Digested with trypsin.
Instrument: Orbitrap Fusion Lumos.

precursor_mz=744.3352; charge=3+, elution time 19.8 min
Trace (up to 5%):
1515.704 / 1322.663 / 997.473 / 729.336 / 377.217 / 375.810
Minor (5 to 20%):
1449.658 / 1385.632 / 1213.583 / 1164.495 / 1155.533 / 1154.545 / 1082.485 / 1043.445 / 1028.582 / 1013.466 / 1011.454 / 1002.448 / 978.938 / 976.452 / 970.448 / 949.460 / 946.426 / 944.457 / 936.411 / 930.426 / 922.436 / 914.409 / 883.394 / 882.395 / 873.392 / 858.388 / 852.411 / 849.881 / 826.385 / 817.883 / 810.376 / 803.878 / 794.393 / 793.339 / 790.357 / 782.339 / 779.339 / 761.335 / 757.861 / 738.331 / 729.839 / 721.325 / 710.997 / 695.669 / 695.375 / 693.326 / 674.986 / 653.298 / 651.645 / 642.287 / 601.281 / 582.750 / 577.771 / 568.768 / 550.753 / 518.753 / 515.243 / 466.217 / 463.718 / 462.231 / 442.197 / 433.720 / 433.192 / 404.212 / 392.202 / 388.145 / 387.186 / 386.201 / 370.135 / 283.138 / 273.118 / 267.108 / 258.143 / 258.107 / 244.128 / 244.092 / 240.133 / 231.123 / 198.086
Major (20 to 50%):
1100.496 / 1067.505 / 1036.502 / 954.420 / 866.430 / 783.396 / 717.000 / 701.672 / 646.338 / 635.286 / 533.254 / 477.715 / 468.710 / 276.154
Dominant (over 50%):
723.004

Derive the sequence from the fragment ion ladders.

The precursor m/z of 744.3352 at charge 3+ translates to a neutral mass of 2229.984 Da.

Take water plus a proton (19.018) as the start and read the y series from the C-terminus:
y2 276.154: +257.136 = tentatively A + W, or E + K, or R + T, order unknown
y3 404.212: +128.058 = Q
y4 533.254: +129.042 = E
y5 646.338: +113.084 = L/I
y6 783.396: +137.058 = H
y7 930.426: +147.030 = M(+15.99)
y9 1164.495: +234.069 = tentatively M(+15.99) + S, order unknown
y(n) 1449.658: +285.163 = tentatively E + R, or V + W, order unknown
From the last y ion to the intact peptide (MH+): 781.33 = a stretch that the mass alone does not identify

Reading the b ions from the N-terminus, with a proton (1.007) as the start:
b(n) 273.118: +272.111 = a stretch that the mass alone does not identify
b(n) 388.145: +115.027 = D
b(n) 653.298: +265.153 = tentatively H + K, order unknown
b(n) 782.339: +129.041 = E
b(n) 883.394: +101.055 = T
b(n) 954.420: +71.026 = A
b(n) 1067.505: +113.085 = L/I
b(n) 1154.545: +87.040 = S

b 1154.545 plus y 930.426 differs from the neutral mass plus two protons by 147.03 = M(+15.99)

From these steps alone: (272.111 Da)D(265.153 Da)ETALSM(ox)M(ox)HLEQ(257.136 Da). Mass does not tell L from I, so L stands for either.

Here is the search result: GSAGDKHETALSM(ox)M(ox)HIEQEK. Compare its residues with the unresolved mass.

Gap 272.111 -> GSAG (272.112)
Gap 265.153 -> KH (265.154)
Gap 257.136 -> EK (257.138)
Calculated mass 2229.999 Da; observed 2229.984 Da.

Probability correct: 0.99
Identified fragments: b3-H2O 198.086, int(AGD) 244.092, int(DK) 244.128, int(EQ) 258.107, y2-H2O 258.143, int(HE) 267.108, b4 273.118, y2 276.154, b5-H2O 370.135, y3-H2O 386.201, y3-NH3 387.186, b5 388.145, y6^2+ 392.202, y3 404.212, b9-H2O^2+ 433.192, b9^2+ 442.197, b10-H2O^2+ 468.710, b10^2+ 477.715, y4-H2O 515.243, y4 533.254, y9-CH4SO^2+ 550.753, b12-H2O^2+ 568.768, b12^2+ 577.771, y9^2+ 582.750, b7-H2O 635.286, b13-H2O^2+ 642.287, y5 646.338, b7 653.298, p-CH4SO^3+ 723.004, p-H2O^3+ 738.331, b8 782.339, y6 783.396, b15^2+ 793.339, y14-CH4SO^2+ 826.385, b16^2+ 849.881, y14^2+ 858.388, y7-CH4SO 866.430, b9 883.394, y15^2+ 922.436, y7 930.426, b10-H2O 936.411, b10 954.420, y8-CH4SO 1013.466, b11 1067.505, y9-CH4SO 1100.496, b12 1154.545, y9 1164.495, y10-CH4SO 1213.583, y12 1449.658